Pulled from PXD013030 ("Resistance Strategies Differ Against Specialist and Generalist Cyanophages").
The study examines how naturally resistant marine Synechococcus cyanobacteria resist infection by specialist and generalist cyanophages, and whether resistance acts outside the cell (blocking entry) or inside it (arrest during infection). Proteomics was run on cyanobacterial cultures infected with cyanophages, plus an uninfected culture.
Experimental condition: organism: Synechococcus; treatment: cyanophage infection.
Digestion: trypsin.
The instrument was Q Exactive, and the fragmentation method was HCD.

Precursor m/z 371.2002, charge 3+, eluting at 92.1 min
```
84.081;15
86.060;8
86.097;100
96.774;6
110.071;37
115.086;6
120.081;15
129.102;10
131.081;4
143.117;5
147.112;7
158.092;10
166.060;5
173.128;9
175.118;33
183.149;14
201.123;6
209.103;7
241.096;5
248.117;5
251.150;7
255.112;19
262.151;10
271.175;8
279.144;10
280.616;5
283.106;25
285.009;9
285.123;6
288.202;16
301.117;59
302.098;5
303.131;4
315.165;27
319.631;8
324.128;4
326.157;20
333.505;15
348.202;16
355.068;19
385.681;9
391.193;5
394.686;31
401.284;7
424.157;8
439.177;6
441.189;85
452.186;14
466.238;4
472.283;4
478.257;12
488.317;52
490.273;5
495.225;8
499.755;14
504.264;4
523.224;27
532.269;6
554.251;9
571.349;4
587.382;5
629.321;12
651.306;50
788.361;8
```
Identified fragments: y1 (175.118); y2 (262.151); y3 (391.193); y4 (554.251); y5 (651.306); y5++ (326.157); y6 (788.361); y6++ (394.686); y8++ (499.755); y8+++ (333.505); y1-NH3 (158.092); y6-H2O++ (385.681); a2 (183.149); internal-PIH (348.202); imm(L/I) (86.097); imm(H) (110.071)
Peptide call: LPIHPYESR [0.99]
Modifications: none
Molecular formula: C51H78N14O14
Error: -3.1 ppm
Share of listed intensity explained: 38%
Bonds covered: 7 of 8